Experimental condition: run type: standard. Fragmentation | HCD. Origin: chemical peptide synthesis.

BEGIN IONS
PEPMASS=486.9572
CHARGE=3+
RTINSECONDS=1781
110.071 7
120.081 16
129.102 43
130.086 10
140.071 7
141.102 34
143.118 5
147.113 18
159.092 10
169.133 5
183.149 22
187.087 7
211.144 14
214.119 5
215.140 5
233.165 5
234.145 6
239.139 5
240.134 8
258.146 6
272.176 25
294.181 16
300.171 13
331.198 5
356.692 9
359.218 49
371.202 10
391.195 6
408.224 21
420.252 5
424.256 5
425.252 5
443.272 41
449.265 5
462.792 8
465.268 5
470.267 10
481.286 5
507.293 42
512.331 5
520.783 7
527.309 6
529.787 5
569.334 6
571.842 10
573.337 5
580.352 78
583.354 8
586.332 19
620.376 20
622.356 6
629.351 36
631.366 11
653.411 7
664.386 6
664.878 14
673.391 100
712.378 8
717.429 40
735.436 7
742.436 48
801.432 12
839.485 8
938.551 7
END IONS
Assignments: immonium F (120.081); y(1)-H2O+ (129.102); y(1)-NH3+ (130.086); y(1)+ (147.113); immonium W (159.092); PI-CO internal (183.149); PI internal (211.144); VN internal (214.119); a(2)+ (272.176); y(2)+ (294.181); b(2)+ (300.171); y(6)++ (359.218); y(3)-NH3+ (391.195); y(3)+ (408.224); b(7)++ (420.252); PIVN internal (424.256); ARSK internal (443.272); y(11)+++ (449.265); prec-NH3+++ (481.286); y(4)+ (507.293); b(4)+ (527.309); y(10)-NH3++ (571.842); y(10)++ (580.352); y(5)+ (620.376); y(11)-H2O++ (664.386); y(11)-NH3++ (664.878); y(11)++ (673.391); y(6)+ (717.429); b(6)+ (742.436); b(7)+ (839.485)
Best match: LWARSKPIVNFK - 0.99
Modified residues: none | Calculated monoisotopic mass: 1457.8507 Da | Matched intensity: 70% | Cleavages seen: 9 of 11 | Precursor neutral mass: 1457.850 Da | Order not shown by the fragments: A3-R4, S5-K6